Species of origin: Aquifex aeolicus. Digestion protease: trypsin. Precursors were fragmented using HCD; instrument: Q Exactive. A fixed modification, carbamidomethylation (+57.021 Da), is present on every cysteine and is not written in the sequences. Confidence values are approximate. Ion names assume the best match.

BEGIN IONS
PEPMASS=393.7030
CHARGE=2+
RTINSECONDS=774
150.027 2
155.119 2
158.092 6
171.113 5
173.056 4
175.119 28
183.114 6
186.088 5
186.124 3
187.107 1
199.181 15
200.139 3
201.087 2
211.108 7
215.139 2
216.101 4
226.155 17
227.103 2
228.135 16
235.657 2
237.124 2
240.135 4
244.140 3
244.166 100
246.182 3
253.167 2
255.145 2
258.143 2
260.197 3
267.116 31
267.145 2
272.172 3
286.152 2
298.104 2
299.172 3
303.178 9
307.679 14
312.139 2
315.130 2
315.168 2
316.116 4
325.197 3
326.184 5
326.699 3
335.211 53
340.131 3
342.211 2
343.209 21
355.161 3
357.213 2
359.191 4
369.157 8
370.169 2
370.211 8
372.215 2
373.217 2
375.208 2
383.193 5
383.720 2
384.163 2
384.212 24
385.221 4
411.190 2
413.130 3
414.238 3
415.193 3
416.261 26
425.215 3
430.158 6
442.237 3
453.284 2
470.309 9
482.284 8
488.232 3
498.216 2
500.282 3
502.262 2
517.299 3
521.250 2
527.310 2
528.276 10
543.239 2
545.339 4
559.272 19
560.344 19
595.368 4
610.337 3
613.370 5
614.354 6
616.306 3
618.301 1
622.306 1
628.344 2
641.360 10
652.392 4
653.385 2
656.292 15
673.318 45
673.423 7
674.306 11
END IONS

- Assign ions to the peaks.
  200.139: a2, 211.108: b2-NH3, 226.155: y2-H2O, 228.135: b2, 244.166: y2, 298.104: internal-AED-H2O, 299.172: b3, 315.130: internal-NAE, 316.116: internal-AED, 359.191: y3, 411.190: b4-NH3, 430.158: internal-NAED, 488.232: y4, 543.239: b5, 559.272: y5, 656.292: y6-NH3, 673.318: y6

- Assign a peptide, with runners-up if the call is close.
  INAEDPK [confident]

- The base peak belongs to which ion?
  m/z: 244.166 | Ion: y2 | Description: the last 2 residues (PK), charge 1+

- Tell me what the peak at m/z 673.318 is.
  For m/z 673.318, the assignment is y6: the last 6 residues (NAEDPK), charge 1+.

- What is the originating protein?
  Acetyl-CoA carboxylase biotin carboxylase subunit (ENJ61_03805, A0A7C5L2I7), residues 339 to 345 (shared; other genes: 1).

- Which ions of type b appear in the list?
  b2, b3 and b5.